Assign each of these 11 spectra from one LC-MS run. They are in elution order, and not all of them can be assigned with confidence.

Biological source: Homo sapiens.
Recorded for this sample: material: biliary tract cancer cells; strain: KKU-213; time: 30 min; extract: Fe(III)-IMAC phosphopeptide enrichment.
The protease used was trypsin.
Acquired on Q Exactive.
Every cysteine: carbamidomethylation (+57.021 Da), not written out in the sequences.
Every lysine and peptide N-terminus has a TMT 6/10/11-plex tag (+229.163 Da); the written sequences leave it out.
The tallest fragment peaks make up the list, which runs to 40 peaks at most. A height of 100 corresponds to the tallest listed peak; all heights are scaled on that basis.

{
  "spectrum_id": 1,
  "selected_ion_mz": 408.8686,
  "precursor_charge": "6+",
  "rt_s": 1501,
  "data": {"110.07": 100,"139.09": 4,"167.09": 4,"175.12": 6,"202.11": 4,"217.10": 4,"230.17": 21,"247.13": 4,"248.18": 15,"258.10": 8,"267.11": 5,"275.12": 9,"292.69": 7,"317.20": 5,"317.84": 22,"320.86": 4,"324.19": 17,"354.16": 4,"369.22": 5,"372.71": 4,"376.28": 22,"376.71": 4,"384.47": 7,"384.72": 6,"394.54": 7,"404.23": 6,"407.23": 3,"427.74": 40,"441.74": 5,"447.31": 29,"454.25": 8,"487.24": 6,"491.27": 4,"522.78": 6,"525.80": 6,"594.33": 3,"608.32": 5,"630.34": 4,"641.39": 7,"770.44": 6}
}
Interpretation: SSSRPCS(+79.97)PVHHHEGHAK [very high, 99%]
Modified residues: phosphorylation on S7
Error: -0.2 ppm
Cleavages seen: 13 of 16
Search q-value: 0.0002
Protein's organism: Homo sapiens
Identified fragments: y1 (376.28) | y2 (447.31) | y3^2 (292.69) | y4 (641.39) | y5 (770.44) | y6^2 (454.25) | y7^2 (522.78) | y8^3 (394.54) | b1 (317.20) | b2 (404.23) | b3 (491.27) | b4^2 (324.19) | b5^2 (372.71) | y5-H2O^2 (376.71) | b4-NH3 (630.34) | b7-H3PO4^2 (487.24) | int HH-CO (247.13) | int HE (267.11) | int HH (275.12) | immonium H (110.07) | intact tag (230.17)

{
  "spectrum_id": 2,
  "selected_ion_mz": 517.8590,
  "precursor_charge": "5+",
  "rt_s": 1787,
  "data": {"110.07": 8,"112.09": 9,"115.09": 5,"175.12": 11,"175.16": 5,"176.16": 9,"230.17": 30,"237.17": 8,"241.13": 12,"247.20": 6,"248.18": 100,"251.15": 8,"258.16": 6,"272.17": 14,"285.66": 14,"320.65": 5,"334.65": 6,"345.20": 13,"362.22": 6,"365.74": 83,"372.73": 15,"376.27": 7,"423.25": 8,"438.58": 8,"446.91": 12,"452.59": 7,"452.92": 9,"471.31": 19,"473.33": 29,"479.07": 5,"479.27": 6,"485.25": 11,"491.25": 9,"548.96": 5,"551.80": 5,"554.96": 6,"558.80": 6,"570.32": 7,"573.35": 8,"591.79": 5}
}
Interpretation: no confident match

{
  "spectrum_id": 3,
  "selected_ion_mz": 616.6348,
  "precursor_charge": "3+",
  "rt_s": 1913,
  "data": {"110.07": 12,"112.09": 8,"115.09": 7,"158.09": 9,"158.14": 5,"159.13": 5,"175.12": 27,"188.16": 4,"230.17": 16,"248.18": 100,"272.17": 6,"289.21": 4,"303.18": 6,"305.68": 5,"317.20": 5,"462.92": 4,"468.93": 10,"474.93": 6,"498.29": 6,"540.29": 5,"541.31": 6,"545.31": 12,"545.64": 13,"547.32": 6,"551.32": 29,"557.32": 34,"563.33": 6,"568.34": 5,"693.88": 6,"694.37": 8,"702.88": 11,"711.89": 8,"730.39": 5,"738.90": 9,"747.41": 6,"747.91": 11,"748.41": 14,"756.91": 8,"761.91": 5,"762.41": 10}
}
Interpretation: unidentified

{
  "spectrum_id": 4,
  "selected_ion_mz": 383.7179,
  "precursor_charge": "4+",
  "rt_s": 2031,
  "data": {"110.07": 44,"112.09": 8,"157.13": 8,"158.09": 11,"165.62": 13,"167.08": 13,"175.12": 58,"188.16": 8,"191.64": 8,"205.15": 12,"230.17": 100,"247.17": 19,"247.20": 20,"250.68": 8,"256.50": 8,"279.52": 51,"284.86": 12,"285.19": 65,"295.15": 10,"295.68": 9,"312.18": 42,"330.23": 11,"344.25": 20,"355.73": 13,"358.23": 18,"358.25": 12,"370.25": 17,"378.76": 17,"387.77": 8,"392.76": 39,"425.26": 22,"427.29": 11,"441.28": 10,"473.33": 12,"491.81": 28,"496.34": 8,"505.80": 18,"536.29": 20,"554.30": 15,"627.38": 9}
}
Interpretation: MMEEKLHR [low, 60%]
Identified fragments: y1 (175.12) | y2 (312.18) | y3 (425.26) | b5^2 (554.30) | y1-NH3 (158.09) | y2-NH3 (295.15) | immonium H (110.07) | immonium R-NH3 (112.09) | intact tag (230.17)

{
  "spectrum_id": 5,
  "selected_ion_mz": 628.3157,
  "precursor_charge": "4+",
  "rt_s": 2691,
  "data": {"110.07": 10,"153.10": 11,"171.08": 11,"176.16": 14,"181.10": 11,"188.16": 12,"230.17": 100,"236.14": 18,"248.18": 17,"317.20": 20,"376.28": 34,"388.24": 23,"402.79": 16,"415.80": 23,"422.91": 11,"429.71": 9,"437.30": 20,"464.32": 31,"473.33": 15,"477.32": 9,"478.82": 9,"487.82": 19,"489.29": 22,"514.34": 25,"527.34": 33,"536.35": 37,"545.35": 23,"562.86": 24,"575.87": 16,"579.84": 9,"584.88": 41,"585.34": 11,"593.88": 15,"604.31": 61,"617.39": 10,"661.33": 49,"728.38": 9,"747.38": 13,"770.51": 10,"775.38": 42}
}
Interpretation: none found

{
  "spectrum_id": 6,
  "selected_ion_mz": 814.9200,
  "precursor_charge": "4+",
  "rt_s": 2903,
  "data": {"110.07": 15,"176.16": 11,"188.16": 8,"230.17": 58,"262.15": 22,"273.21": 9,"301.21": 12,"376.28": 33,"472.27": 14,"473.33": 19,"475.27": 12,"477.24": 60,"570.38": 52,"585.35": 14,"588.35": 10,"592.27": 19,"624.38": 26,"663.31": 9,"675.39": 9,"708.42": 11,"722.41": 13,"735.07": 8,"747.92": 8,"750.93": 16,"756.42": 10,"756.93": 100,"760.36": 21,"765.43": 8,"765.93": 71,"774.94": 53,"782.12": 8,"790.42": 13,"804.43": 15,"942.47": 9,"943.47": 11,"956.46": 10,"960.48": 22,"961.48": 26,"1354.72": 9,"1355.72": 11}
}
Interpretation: no confident match

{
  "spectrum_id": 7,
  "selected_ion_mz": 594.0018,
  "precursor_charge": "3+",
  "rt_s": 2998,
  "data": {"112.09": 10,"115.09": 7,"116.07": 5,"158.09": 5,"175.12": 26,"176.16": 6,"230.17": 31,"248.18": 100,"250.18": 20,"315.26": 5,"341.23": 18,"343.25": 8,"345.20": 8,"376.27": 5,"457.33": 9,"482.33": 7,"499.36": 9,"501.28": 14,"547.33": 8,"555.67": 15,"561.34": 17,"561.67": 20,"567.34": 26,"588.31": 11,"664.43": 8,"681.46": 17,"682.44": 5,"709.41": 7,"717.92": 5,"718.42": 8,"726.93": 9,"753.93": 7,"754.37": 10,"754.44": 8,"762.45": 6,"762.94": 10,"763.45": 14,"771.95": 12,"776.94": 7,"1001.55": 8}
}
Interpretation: no peptide assigned

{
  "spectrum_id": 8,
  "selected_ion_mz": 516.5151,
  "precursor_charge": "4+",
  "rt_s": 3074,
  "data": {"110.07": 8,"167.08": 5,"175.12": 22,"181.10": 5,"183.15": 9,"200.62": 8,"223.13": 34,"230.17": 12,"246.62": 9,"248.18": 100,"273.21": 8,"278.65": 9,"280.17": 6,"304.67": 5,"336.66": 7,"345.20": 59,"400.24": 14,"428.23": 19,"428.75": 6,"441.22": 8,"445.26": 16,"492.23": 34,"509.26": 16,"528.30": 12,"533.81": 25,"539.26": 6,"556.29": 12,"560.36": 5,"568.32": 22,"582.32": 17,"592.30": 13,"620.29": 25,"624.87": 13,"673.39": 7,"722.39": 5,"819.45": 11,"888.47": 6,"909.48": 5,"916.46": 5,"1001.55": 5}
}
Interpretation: unidentified

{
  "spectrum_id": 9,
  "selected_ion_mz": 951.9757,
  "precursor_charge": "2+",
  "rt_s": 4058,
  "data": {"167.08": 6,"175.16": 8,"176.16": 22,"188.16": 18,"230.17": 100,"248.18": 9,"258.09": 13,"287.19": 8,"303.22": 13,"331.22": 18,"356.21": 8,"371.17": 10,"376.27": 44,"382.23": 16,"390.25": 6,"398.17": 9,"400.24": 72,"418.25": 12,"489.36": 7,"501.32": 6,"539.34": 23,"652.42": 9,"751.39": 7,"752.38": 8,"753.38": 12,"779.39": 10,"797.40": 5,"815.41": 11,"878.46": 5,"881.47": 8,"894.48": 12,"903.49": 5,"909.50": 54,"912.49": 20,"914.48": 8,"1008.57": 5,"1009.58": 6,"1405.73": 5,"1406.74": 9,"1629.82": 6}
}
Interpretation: TS(+79.97)PGGGEVPCLYK [high, 90%]
Modified residues: phosphorylation on S2
Error: +0.2 ppm
Cleavages seen: 7 of 12
Identified fragments: y1 (376.27) | y2 (539.34) | y3 (652.42) | y5 (909.50) | y6 (1008.57) | y11 (1405.73) | b1 (331.22) | b2-H3PO4 (400.24) | b7-H3PO4 (797.40) | a1 (303.22) | int PCL (371.17) | int PGGGE (398.17) | intact tag (230.17)

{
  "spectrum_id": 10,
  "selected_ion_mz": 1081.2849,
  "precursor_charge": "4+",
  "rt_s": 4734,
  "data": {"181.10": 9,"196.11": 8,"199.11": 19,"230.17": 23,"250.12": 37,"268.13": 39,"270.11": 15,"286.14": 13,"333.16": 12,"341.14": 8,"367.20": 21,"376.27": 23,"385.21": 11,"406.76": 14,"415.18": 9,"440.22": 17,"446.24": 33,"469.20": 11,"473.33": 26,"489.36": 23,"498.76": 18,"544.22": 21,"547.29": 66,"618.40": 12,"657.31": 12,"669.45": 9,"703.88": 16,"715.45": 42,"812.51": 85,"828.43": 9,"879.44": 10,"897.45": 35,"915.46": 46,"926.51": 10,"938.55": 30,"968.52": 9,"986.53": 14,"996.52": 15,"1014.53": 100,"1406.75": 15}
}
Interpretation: unassigned

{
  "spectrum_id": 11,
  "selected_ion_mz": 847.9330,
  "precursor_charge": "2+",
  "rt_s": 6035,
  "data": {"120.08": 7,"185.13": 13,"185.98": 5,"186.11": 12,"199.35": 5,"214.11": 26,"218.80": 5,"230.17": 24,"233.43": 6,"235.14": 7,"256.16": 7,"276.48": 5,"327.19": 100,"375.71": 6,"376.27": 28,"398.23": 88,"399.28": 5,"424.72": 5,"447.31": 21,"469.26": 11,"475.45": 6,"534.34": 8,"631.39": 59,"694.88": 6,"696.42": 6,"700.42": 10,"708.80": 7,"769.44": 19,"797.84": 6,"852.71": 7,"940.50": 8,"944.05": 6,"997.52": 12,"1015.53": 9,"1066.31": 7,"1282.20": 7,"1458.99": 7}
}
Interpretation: no confident match